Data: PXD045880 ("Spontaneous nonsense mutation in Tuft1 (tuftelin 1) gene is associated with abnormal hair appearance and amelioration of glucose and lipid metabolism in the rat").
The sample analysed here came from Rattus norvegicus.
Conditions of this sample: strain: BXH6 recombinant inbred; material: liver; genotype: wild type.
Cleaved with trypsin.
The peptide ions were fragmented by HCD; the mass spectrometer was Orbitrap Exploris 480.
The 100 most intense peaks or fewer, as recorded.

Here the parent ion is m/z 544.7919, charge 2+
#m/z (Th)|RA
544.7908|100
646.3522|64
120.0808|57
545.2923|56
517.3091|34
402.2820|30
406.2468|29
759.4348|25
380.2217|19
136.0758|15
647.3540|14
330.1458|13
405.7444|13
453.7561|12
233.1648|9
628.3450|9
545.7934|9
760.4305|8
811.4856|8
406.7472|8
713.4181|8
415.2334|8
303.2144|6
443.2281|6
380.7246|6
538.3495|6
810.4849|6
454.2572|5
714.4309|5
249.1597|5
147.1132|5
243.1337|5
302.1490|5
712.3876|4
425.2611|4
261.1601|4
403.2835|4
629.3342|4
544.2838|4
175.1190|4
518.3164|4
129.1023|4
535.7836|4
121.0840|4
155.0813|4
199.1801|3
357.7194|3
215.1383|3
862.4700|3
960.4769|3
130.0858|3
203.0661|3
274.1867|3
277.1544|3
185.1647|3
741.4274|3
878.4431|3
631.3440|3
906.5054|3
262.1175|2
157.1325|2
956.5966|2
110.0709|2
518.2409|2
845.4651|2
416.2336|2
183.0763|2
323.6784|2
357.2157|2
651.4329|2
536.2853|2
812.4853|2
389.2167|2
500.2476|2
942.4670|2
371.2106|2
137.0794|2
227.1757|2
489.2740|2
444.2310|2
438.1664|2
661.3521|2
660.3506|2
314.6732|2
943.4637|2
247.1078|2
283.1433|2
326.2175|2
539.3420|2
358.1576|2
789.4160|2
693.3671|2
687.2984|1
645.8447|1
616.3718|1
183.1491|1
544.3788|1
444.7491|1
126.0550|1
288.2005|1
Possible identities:
* [-17.0265]-QAFLEDVRK	0.99
Molecular formula: C49H77N13O15 | Calculated monoisotopic mass: 1087.5662 Da | Mass error: +2.8 ppm | Bond coverage: 8 of 8 | Precursor neutral mass: 1087.569 Da | Order not shown by the fragments: none
Labelled peaks:
* 147.11 = y1
* 303.21 = y2
* 402.28 = y3
* 517.31 = y4
* 646.35 = y5
* 323.68 = y5^2
* 759.43 = y6
* 380.22 = y6^2
* 906.51 = y7
* 453.76 = y7^2
* 489.27 = y8^2
* 183.08 = b2
* 330.15 = b3
* 443.23 = b4
* 687.30 = b6
* 942.47 = b8
* 129.10 = y1-18
* 130.09 = y1-17
* 628.35 = y5-18
* 314.67 = y5-18^2
* 741.43 = y6-18
* 444.75 = y7-18^2
* 155.08 = a2
* 302.15 = a3
* 415.23 = a4
* 535.78 = precursor-18^2
* 544.79 = precursor^2
* 215.14 = internal LE-28
* 233.16 = internal FL-28
* 243.13 = internal LE
* 261.16 = internal FL
* 500.25 = internal EDVR
* 120.08 = imm. F
* 121.08 = imm. F+i
* 380.72 = y6^2+i
* 403.28 = y3+i
* 416.23 = a4+i
* 444.23 = b4+i
* 454.26 = y7^2+i
* 518.32 = y4+i
* 536.29 = precursor-18^2+i
* 545.29 = precursor^2+i
* 545.79 = precursor^2+2i
* 647.35 = y5+i
* 943.46 = b8+i